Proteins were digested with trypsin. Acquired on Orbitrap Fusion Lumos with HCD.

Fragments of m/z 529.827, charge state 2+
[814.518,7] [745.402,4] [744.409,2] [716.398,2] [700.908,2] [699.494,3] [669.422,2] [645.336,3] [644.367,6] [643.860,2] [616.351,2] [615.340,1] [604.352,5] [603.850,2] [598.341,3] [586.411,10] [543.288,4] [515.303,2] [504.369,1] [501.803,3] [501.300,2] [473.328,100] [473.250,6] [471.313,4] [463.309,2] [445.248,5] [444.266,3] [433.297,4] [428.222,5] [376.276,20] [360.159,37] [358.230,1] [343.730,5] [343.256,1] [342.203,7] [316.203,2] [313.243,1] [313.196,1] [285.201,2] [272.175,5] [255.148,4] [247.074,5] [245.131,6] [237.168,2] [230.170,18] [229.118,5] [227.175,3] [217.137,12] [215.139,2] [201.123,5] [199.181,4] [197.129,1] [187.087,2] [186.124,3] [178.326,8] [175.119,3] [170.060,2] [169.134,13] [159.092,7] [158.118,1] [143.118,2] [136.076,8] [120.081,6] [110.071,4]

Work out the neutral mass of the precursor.
M = (m/z − 1.00728) × 2 = 1057.639 Da.

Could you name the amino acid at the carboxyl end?
Lysine, symbol K.

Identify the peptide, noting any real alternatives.
LMDLLPK[+229.1629]
Confidence: 0.90

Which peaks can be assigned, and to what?
int. LL-CO at 199.181 | int. DL-CO at 201.123 | a2 at 217.137 | int. LL at 227.175 | int. DL at 229.118 | tag ion at 230.170 | b2 at 245.131 | int. MD at 247.074 | int. DLL at 342.203 | b3 at 360.159 | y1 at 376.276 | y2 at 473.328 | y3 at 586.411 | y4 at 699.494 | y5 at 814.518

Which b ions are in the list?
b2 and b3.

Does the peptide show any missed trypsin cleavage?
There are none.

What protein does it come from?
Cleavage and polyadenylation specificity factor subunit 6 (CPSF6, Q16630), residues 140 to 146 (other genes whose proteins hold it: 1).